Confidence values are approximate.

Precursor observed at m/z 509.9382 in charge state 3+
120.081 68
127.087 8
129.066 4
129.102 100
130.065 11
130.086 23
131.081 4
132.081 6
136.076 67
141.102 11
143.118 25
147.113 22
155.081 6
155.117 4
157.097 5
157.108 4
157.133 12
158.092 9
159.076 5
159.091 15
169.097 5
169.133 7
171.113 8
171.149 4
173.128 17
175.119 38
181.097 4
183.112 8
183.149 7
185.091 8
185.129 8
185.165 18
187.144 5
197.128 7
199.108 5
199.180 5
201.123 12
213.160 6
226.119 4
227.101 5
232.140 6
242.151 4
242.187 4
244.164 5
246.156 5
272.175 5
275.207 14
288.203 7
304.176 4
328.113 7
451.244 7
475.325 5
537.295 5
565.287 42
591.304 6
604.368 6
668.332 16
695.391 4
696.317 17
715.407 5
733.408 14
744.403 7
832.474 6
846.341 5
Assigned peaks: 147.113 (y_1 +K); 275.207 (y_2 +K); 475.325 (y_4 +SI); 604.368 (y_5 +E); 733.408 (y_6 +E); 832.474 (y_7 +V); 304.176 (b_2 +RF); 451.244 (b_3 +F); 565.287 (b_4 +N); 129.102 (y_1-H2O); 130.086 (y_1-NH3); 537.295 (a_4); 120.081 (Imm-F)
First choice: RFFNMVEESIKK - almost certain
Modified residues: none
Formula: C69H110N18O19S
Bond coverage: 9 of 11
Observed mass: 1526.793 Da
Residues the ladder does not order: R1-F2, S9-I10

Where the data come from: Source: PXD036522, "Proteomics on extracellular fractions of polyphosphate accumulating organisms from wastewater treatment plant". Recorded for this sample: organism: polyphosphate accumulating organism enrichment (Ca. Accumulibacter, Dechloromonas); material: extracellular polymeric substances of enrichment biomass; treatment: 13C-acetate labelling; medium: mineral medium with acetate and yeast extract; setting: anaerobic-aerobic sequencing batch reactor, end of aerobic phase; extract: alkaline EPS extraction (0.1 M NaOH, 80 °C). Digestion was done with trypsin. Precursors were fragmented using HCD; instrument: Q Exactive.